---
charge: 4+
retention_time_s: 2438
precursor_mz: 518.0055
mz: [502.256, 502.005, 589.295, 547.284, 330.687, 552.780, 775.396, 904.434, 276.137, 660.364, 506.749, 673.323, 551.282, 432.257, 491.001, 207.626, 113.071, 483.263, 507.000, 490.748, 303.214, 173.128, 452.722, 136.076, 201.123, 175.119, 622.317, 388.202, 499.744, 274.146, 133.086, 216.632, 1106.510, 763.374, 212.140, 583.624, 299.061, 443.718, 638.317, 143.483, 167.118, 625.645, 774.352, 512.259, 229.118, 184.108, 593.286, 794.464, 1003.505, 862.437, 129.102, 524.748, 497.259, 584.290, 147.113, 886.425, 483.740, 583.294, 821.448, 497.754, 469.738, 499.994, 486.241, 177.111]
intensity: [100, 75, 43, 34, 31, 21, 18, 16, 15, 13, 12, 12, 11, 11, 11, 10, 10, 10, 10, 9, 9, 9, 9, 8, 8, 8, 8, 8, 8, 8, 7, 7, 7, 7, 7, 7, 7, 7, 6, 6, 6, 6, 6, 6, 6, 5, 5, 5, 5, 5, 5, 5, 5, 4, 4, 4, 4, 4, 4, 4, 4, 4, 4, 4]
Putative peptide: [Carbamidomethyl]-M[Oxidation]VNYREVTVEDLDEKR [favoured]; M[Oxidation]VNYRE[Carbamidomethyl]VTVEDLDEKR [outside chance]
Too few site-determining ions to place the modification firmly.
Source protein: Chromosome condensation protein dpy-27 (dpy-27, P48996)
Taxon: Caenorhabditis elegans
Precursor neutral mass: 2067.993 Da
Annotation (top candidate):
136.076	Y immonium
173.128	internal-VT-28
175.119	y1
201.123	internal-VT
207.626	y3-18^2
216.632	y3^2
229.118	internal-EV
274.146	y4^2
276.137	a2
303.214	y2
330.687	y5^2
388.202	y6^2
432.257	y3
443.718	y7-18^2
452.722	y7^2
502.005	parent-64^4
502.256	y8^2
524.748	b8-18^2
547.284	y4
551.282	y13^3
552.780	y9^2
589.295	y14^3
622.317	y15^3
660.364	y5
775.396	y6
886.425	y7-18
904.434	y7
1003.505	y8

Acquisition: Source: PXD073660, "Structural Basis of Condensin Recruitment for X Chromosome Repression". Sample organism: Caenorhabditis elegans. The sample: treatment: BS3 cross-linking; dose: 0.5 mM BS3; extract: in-gel trypsin digest of cross-linked bands. Peptides were generated by digestion with trypsin. Mass spectrometer used: Orbitrap Ascend.